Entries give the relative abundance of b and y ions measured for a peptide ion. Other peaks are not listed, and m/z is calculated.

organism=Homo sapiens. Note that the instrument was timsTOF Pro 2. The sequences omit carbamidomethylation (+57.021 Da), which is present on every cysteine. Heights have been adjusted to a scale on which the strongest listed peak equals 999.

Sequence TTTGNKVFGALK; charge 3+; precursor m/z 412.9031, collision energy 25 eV
260.197 736 y2
331.234 538 y3
388.255 582 y4
438.769 527 y8++
535.324 571 y5
634.392 999 y6

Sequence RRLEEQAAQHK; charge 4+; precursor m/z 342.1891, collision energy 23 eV
242.137 192 y4++
278.172 919 b4++
284.172 256 y2
342.693 999 b5++
406.722 619 b6++
412.230 326 y3
426.294 59 b3
442.241 475 b7++
477.759 53 b8++
483.267 417 y4
554.305 256 y5
555.336 267 b4
682.363 64 y6
684.379 278 b5
812.437 128 b6

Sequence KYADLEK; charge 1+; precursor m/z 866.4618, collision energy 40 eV
389.239 287 y3
478.230 629 b4
504.266 305 y4
575.304 157 y5
591.314 999 b5
720.356 897 b6
738.367 351 y6

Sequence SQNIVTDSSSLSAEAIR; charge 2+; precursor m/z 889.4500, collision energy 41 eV
216.098 183 b2
288.203 35 y2
330.141 731 b3
359.240 279 y3
443.225 752 b4
488.283 234 y4
542.293 720 b5
559.320 444 y5
643.341 162 b6
646.352 614 y6
758.368 29 b7
759.436 130 y7
845.400 120 b8
846.468 199 y8
932.432 45 b9
933.500 130 y9
1020.532 284 y10
1135.559 465 y11
1236.607 999 y12
1290.617 93 b13
1335.675 635 y13
1419.660 27 b14
1448.759 220 y14
1562.802 128 y15
1603.781 29 b16

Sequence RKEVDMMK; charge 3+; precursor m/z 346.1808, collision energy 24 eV
278.153 185 y2
285.203 820 b2
414.246 763 b3
513.314 571 b4
524.221 71 y4
628.341 999 b5
759.382 78 b6

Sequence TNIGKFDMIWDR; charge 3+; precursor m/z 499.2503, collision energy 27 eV
216.098 504 b2
290.146 392 y2
329.182 373 b3
476.225 364 y3
510.763 215 b9++
555.774 523 y8++
584.284 252 y9++
589.309 579 y4
640.826 999 y10++
720.350 420 y5
835.377 495 y6
982.445 355 y7
1167.562 308 y9

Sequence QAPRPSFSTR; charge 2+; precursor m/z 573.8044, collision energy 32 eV
510.267 549 y4
597.299 619 y5
694.352 999 y6
784.410 591 b7
871.442 549 b8
947.506 155 y8
972.490 718 b9

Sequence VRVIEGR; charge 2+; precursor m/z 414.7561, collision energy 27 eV
256.177 833 b2
355.245 114 b3
361.183 562 y3
468.329 614 b4
474.267 531 y4
573.336 343 y5
597.372 999 b5
654.393 468 b6

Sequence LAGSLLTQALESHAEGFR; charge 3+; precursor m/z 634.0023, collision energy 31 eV
329.182 254 b4
379.209 358 y3
442.266 537 b5
466.715 311 y8++
508.251 886 y4
523.257 820 y9++
558.775 481 y10++
579.289 613 y5
622.805 500 y11++
673.328 999 y12++
716.347 330 y6
729.870 462 y13++
786.412 122 y14++
803.379 368 y7
855.493 94 b9
858.439 565 y16++
893.958 509 y17++
932.422 547 y8
1045.506 575 y9
1116.543 971 y10
1244.602 415 y11
1345.650 189 y12
1458.734 104 y13